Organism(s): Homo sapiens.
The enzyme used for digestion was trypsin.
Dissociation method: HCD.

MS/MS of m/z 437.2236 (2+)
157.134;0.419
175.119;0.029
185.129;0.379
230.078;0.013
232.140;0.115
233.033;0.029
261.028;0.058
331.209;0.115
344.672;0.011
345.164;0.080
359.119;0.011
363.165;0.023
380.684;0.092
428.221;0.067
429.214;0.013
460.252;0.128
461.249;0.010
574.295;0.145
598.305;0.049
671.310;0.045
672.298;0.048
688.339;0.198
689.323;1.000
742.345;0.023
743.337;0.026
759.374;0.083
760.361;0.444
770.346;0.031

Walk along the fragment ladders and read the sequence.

The uncharged mass of the precursor at m/z 437.2236 (2+) is 872.433 Da.

The y series goes from the C-terminus, and its starting value is water plus a proton (19.018):
y1 175.119: +156.101 = R
y2 232.140: +57.021 = G
y3 331.209: +99.069 = V
y4 460.252: +129.043 = E
y5 574.295: +114.043 = N
y6 689.323: +115.028 = perhaps D
y7 760.361: +71.038 = A
Going from the last y ion to the whole peptide (MH+): 113.08 = L/I

Combined: LA(115.028 Da)NEVGR. These steps give only the mass of each gap. Each L may be isoleucine.

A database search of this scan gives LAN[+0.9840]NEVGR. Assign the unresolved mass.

- N[+0.9840]: calculated 115.027, observed 115.028
Whole peptide: calculated 872.435 Da, measured 872.433.

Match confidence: 98%
Peak labels: 175.12 (y1), 232.14 (y2), 331.21 (y3), 460.25 (y4), 574.30 (y5), 689.32 (y6), 345.16 (y6^2), 760.36 (y7), 380.68 (y7^2), 185.13 (b2), 671.31 (y6-H2O), 672.30 (y6-NH3), 742.35 (y7-H2O), 743.34 (y7-NH3), 157.13 (a2), 428.22 (prec-H2O^2), 230.08 (int(N[+0.9840]N)), 359.12 (int(N[+0.9840]NE))